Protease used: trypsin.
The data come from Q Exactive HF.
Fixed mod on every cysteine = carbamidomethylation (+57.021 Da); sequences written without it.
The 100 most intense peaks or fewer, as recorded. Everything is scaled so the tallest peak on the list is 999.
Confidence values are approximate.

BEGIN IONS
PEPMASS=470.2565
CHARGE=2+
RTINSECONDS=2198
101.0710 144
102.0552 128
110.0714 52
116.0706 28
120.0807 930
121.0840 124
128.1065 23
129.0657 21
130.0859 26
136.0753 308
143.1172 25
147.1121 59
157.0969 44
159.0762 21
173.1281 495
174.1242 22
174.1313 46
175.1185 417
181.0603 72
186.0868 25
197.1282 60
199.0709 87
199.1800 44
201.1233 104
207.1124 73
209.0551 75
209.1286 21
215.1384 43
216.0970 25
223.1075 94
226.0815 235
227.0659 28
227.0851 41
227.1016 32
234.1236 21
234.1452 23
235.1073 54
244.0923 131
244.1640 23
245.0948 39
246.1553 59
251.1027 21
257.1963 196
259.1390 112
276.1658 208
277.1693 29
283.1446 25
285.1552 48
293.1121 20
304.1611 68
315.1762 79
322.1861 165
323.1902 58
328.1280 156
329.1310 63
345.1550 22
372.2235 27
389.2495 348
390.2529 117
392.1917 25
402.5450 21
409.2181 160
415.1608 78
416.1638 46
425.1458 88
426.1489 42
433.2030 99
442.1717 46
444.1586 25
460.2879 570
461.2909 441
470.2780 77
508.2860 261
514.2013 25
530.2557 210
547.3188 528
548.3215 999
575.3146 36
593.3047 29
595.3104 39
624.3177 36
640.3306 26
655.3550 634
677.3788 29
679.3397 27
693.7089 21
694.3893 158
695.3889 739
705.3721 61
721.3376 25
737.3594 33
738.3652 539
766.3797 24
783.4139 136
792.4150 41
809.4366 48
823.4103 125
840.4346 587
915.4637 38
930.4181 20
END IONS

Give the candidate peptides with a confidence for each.
VGQFVYAR
Estimated probability: 99%

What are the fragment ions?
175.1185 (y(1)) | 246.1553 (y(2)) | 409.2181 (y(3)) | 508.2860 (y(4)) | 655.3550 (y(5)) | 783.4139 (y(6)) | 840.4346 (y(7)) | 157.0969 (b(2)) | 285.1552 (b(3)) | 392.1917 (y(3)-NH3) | 766.3797 (y(6)-NH3) | 823.4103 (y(7)-NH3) | 101.0710 (imm Q) | 120.0807 (imm F) | 136.0753 (imm Y) | 121.0840 (imm F M+1)
Probable co-eluting peptide: ENFSALTR (2+), giving 244.0923 (b(2)) | 276.1658 (y(2)) | 389.2495 (y(3)) | 460.2879 (y(4)) | 547.3188 (y(5)) | 694.3893 (y(6))